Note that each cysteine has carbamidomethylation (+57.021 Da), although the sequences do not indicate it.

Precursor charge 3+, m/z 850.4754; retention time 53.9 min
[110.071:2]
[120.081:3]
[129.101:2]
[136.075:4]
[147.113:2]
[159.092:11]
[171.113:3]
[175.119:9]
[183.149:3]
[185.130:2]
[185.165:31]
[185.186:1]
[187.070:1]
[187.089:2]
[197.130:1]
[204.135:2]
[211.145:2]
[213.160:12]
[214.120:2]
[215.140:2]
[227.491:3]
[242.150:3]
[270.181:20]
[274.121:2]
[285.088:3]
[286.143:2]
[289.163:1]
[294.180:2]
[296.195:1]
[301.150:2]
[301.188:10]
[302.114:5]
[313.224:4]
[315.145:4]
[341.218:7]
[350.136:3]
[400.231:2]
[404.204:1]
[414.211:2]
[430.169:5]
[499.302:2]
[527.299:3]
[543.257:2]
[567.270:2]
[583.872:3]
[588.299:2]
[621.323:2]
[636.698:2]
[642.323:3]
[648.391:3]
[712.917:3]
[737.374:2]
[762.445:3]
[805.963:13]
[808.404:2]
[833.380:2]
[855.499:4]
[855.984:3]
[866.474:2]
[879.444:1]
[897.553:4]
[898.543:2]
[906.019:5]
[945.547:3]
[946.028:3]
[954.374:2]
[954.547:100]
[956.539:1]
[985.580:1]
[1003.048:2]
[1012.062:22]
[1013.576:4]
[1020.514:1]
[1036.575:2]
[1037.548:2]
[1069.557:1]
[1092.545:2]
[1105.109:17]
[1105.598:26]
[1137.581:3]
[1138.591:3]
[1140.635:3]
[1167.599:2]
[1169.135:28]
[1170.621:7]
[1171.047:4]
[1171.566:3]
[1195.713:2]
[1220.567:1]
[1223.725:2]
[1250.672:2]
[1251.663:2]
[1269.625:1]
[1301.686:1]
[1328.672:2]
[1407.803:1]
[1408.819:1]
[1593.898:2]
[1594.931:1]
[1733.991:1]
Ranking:
- VIGAWDPTVSVEEIRPQITALVR: 0.99
Modified residues: none
Molecular formula: C115H189N31O34
Theoretical neutral mass: 2548.4013 Da
Precursor error: +1.2 ppm
Explained intensity: 68%
Bond coverage: 14 of 22
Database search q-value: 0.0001
Protein's organism: Bos taurus
Measured neutral mass: 2548.404 Da
Stretches of unproven order: V1-I2, I14-R15, P16-V22
Fragment annotation: 159.092 is immonium W, 171.113 is internal IG, 175.119 is y1, 185.130 is internal AL, 185.165 is a2, 197.130 is internal IT-H2O, 213.160 is b2, 215.140 is internal IT, 242.150 is internal QI, 270.181 is b3, 302.114 is internal WD, 313.224 is a4, 315.145 is internal GAW, 341.218 is b4, 430.169 is internal GAWD, 499.302 is a5, 527.299 is b5, 583.872 is y10++, 642.323 is b6, 648.391 is y11++, 712.917 is y12++, 762.445 is y13++, 805.963 is y14++, 855.499 is y15++, 897.553 is y8, 906.019 is y16++, 945.547 is y17-H2O++, 946.028 is y17-NH3++, 954.547 is y17++, 1003.048 is y18-H2O++, 1012.062 is y18++, 1037.548 is b19-H2O++, 1105.109 is y19++, 1169.135 is y21++, 1407.803 is y12-NH3, 1593.898 is y14-NH3

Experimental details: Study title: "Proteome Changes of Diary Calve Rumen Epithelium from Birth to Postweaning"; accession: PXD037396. The analysed material came from Bos taurus. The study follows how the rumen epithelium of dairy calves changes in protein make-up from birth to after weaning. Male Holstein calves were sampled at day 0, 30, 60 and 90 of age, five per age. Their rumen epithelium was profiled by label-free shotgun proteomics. Conditions of this sample: strain: Holstein; material: rumen epithelium. The protease used was trypsin. Acquired on Q Exactive HF with HCD.